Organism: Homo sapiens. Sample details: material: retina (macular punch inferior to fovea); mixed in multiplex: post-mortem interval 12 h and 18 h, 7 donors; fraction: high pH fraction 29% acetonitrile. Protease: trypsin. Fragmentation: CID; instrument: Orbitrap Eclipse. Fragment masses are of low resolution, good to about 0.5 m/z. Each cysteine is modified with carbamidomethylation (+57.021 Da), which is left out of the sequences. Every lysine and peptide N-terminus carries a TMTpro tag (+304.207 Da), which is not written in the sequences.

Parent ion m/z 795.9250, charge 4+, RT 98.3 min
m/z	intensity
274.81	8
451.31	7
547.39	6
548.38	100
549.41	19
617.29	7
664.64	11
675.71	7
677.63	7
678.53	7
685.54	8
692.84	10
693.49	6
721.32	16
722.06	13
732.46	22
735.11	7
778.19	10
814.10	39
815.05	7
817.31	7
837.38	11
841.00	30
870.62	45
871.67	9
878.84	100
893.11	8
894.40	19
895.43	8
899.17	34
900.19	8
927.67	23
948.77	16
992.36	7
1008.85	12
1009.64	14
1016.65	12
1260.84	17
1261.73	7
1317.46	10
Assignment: FQGLDLNEELYLGGYPDYGAIPK
Chance of being right: 0.90
Modified residues: only the fixed ones | Formula: C136[13C]14H224N28[15N]4O43 | Calculated monoisotopic mass: 3179.6676 Da | Precursor mass error: +1.0 ppm | Protein's organism: Homo sapiens | Precursor neutral mass: 3179.671 Da
Assigned peaks:
y2(2+) 274.81
y1 451.31
y2 548.38
y2+i 549.41
y9(2+) 664.64
y10(2+) 692.84
y11(2+) 721.32
y4 732.46
y12(2+) 778.19
b11(2+) 814.10
b12(2+) 870.62
b13(2+) 899.17
b14(2+) 927.67
b15(2+) 1008.85
b20(2+) 1260.84
b21(2+) 1317.46